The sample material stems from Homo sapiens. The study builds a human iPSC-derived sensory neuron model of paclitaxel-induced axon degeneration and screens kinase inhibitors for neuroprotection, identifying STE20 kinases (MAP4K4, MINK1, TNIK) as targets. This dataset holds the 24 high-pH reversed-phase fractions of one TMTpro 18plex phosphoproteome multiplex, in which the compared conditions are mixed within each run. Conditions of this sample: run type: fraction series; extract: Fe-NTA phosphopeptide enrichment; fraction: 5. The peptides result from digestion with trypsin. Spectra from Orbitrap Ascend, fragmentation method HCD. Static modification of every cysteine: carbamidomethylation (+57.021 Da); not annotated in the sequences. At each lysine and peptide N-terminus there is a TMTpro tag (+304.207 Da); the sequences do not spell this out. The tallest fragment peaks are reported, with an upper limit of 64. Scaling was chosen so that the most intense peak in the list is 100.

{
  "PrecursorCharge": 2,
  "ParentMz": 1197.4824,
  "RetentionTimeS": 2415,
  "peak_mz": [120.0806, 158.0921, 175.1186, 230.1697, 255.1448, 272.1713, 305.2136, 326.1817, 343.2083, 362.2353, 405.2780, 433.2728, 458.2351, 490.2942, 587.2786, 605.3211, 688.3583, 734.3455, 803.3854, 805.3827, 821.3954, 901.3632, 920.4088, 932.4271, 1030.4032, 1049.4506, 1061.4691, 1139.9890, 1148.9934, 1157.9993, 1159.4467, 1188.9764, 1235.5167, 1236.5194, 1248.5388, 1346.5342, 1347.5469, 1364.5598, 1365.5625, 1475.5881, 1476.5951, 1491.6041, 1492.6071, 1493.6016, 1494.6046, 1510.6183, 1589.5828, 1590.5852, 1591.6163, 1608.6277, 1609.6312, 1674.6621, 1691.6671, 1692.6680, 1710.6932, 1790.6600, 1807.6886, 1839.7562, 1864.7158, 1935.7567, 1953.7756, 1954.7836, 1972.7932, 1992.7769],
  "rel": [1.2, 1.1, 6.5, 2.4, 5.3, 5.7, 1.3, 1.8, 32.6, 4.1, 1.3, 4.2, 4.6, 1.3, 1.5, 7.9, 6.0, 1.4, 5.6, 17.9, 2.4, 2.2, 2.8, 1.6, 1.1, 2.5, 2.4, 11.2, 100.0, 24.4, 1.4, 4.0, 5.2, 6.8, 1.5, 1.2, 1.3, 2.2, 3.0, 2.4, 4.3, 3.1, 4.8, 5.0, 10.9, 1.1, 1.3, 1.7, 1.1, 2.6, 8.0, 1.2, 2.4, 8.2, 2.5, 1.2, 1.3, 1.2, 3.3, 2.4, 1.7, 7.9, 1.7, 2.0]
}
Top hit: GAGDT(+79.97)DEEGEEDAFEDAPR
Confidence in the match: 0.99
Modifications: phosphorylation on T5
Chemical formula: C88[13C]7H142N23[15N]2O45P
Theoretical neutral mass: 2392.9505 Da
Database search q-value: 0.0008
Order not fixed by the main ion series: G9-E10
Peak identities: y1 175.12, y2 272.17, y3 343.21, y4 458.24, y5 587.28, y6 734.35, y7 805.38, y8 920.41, y9 1049.45, y11 1235.52, y12 1364.56, y13 1493.60, y14 1608.63, b1 362.24, b2 433.27, b3 490.29, b4 605.32, b6 901.36, b7 1030.40, b8 1159.45, b12 1589.58, b14 1807.69, y1-17 158.09, y2-17 255.14, y3-17 326.18, y13-18 1475.59, y15-98 1691.67, b5-98 688.36, b6-98 803.39, b7-98 932.43, b8-98 1061.47, b12-98 1491.60, b16-98 1953.78, a2 405.28, p-17(2+) 1188.98, immonium F 120.08, whole tag 305.21, y11 iso1 1236.52, y12 iso1 1365.56, y13-18 iso1 1476.60, b12-98 iso1 1492.61, b12 iso1 1590.59